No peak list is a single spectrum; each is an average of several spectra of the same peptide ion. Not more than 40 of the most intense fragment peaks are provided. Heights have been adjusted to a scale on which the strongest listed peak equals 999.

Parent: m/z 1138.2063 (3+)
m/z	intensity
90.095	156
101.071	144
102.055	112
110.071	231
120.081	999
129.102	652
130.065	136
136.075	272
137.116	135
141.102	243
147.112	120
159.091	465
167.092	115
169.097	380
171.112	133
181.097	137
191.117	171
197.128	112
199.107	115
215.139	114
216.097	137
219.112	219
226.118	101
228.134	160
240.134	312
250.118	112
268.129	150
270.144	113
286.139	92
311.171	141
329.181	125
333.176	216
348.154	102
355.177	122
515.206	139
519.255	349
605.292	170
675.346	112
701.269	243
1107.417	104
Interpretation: FAEKELLN[Deamidated]FTLLSDEDHQVCEQFGVWGEK
Assignment confidence: fairly high, 90%
Modified residues: deamidation on N8 | Formula: C154H226N36O50S | Monoisotopic mass: 3411.5969 Da | Matched intensity: 59% | Stretches of unproven order: F1-A2, K4-E5, L6-F23, G24-V25, G27-E28
Marked peaks:
* 147.11 = y1
* 333.18 = y3
* 167.09 = y3²⁺
* 519.26 = y4
* 675.35 = y6
* 219.11 = b2
* 348.15 = b3
* 605.29 = b5
* 129.10 = y1-H2O
* 191.12 = a2
* 197.13 = internal TL-H2O
* 215.14 = internal TL
* 228.13 = internal QV
* 311.17 = internal AEK-H2O
* 329.18 = internal AEK
* 101.07 = immonium Q
* 102.06 = immonium E
* 110.07 = immonium H
* 120.08 = immonium F
* 159.09 = immonium W

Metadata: Biological source: Escherichia coli. Dissociation method: HCD.